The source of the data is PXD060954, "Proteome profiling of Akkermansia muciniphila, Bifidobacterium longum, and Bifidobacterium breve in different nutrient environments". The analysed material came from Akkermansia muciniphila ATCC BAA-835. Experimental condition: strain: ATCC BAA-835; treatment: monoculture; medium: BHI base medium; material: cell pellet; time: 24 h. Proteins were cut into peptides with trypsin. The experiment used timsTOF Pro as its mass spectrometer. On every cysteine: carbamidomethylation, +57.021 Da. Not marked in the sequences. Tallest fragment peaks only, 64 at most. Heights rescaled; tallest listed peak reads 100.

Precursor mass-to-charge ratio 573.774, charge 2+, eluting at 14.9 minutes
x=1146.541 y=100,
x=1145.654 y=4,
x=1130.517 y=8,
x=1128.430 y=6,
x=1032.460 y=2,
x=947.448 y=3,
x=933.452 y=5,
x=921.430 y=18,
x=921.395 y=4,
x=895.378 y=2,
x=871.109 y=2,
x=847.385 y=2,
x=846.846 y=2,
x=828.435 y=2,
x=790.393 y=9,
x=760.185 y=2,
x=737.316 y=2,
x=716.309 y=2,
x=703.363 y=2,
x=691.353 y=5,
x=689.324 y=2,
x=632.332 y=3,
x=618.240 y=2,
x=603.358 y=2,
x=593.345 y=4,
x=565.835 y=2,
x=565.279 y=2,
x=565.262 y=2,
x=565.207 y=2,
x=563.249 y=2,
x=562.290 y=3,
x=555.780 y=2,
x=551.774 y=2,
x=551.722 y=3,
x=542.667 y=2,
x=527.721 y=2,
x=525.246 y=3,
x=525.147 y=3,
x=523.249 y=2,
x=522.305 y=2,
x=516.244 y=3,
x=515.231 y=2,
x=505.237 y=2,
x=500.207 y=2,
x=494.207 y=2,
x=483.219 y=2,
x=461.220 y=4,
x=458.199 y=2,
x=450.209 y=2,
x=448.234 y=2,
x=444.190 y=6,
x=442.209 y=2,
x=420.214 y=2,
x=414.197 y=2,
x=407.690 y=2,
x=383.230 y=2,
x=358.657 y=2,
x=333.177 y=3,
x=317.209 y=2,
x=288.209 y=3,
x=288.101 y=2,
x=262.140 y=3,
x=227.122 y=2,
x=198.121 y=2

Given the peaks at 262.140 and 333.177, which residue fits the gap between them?
For a gap of 71.037, the match is alanine (A), with residue mass 71.037.

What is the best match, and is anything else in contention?
1) PQMSAAEVADK [99%]

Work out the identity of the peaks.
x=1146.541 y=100 p,
x=1145.654 y=4 unassigned,
x=1130.517 y=8 unassigned,
x=1128.430 y=6 unassigned,
x=1032.460 y=2 y10-NH3,
x=947.448 y=3 unassigned,
x=933.452 y=5 unassigned,
x=921.430 y=18 y9,
x=921.395 y=4 unassigned,
x=895.378 y=2 unassigned,
x=871.109 y=2 unassigned,
x=847.385 y=2 unassigned,
x=846.846 y=2 unassigned,
x=828.435 y=2 unassigned,
x=790.393 y=9 y8,
x=760.185 y=2 unassigned,
x=737.316 y=2 unassigned,
x=716.309 y=2 unassigned,
x=703.363 y=2 y7,
x=691.353 y=5 unassigned,
x=689.324 y=2 unassigned,
x=632.332 y=3 y6,
x=618.240 y=2 unassigned,
x=603.358 y=2 unassigned,
x=593.345 y=4 unassigned,
x=565.835 y=2 unassigned,
x=565.279 y=2 unassigned,
x=565.262 y=2 p-NH3^2+,
x=565.207 y=2 unassigned,
x=563.249 y=2 unassigned,
x=562.290 y=3 unassigned,
x=555.780 y=2 unassigned,
x=551.774 y=2 unassigned,
x=551.722 y=3 unassigned,
x=542.667 y=2 unassigned,
x=527.721 y=2 unassigned,
x=525.246 y=3 y10^2+,
x=525.147 y=3 unassigned,
x=523.249 y=2 unassigned,
x=522.305 y=2 unassigned,
x=516.244 y=3 y10-H2O^2+,
x=515.231 y=2 b5,
x=505.237 y=2 unassigned,
x=500.207 y=2 unassigned,
x=494.207 y=2 unassigned,
x=483.219 y=2 unassigned,
x=461.220 y=4 y9^2+,
x=458.199 y=2 unassigned,
x=450.209 y=2 unassigned,
x=448.234 y=2 unassigned,
x=444.190 y=6 b4,
x=442.209 y=2 unassigned,
x=420.214 y=2 unassigned,
x=414.197 y=2 unassigned,
x=407.690 y=2 unassigned,
x=383.230 y=2 unassigned,
x=358.657 y=2 unassigned,
x=333.177 y=3 y3,
x=317.209 y=2 unassigned,
x=288.209 y=3 unassigned,
x=288.101 y=2 unassigned,
x=262.140 y=3 y2,
x=227.122 y=2 unassigned,
x=198.121 y=2 a2

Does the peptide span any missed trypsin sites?
It has none.

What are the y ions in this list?
y2, y3, y6, y7, y8, y9 and y10.

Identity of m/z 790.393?
m/z 790.393 is due to y8, that is, the last 8 residues (SAAEVADK), charge 1+.

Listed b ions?
b4 and b5.